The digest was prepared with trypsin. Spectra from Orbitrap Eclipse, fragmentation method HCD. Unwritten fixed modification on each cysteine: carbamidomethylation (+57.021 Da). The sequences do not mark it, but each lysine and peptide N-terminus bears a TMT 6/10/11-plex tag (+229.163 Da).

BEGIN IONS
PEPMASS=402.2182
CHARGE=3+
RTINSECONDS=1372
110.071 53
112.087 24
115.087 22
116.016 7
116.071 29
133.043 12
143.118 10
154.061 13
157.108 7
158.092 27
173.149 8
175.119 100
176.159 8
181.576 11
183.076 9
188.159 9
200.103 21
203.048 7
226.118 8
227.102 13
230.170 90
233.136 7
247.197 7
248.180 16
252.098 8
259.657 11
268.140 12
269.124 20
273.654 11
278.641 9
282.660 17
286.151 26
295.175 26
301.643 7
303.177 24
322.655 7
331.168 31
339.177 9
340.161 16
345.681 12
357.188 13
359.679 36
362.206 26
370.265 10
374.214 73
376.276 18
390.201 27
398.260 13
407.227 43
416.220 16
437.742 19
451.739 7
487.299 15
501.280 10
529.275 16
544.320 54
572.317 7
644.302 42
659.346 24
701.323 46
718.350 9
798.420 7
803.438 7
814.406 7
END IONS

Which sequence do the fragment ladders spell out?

For the precursor at m/z 402.2182 in charge state 3+, the neutral mass is 1203.633 Da.

Here is the y series, read from the C-terminus and starting from water plus a proton (19.018):
y1 175.119: +156.101 = R
y2 303.177: +128.058 = Q
y3 374.214: +71.037 = A
y4 487.299: +113.085 = L/I
y5 544.320: +57.021 = G
y6 659.346: +115.026 = D
Gap between the last y ion and the whole peptide (MH+): 545.29 = perhaps C(+57.02) + R, after taking off the terminal +229.16 (order unknown)

b ladder from the N-terminus, baseline proton = 1.007:
b1 390.201: +389.194 = C(+57.02) with the terminal +229.16
b(n) 718.350: +328.149 = a gap (residues unknown)

Given the precursor mass, the b ion at 390.201 and the y ion at 659.346 break bonds that are 156.10 apart: R

With a calculated mass of 1203.635 Da, CRDGLAQR is the matched peptide. The ladders do not distinguish L from I.

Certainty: 99%
Labelled peaks: 175.119 y1 | 303.177 y2 | 374.214 y3 | 487.299 y4 | 544.320 y5 | 659.346 y6 | 390.201 b1 | 273.654 b2^2 | 331.168 b3^2 | 718.350 b4 | 359.679 b4^2 | 416.220 b5^2 | 451.739 b6^2 | 157.108 y1-H2O | 158.092 y1-NH3 | 286.151 y2-NH3 | 357.188 y3-NH3 | 798.420 y7-NH3 | 529.275 b2-NH3 | 644.302 b3-NH3 | 322.655 b3-NH3^2 | 701.323 b4-NH3 | 814.406 b5-NH3 | 362.206 a1 | 200.103 int(AQ) | 112.087 Imm-R-NH3 | 133.043 Imm-C(cam) | 230.170 tag ion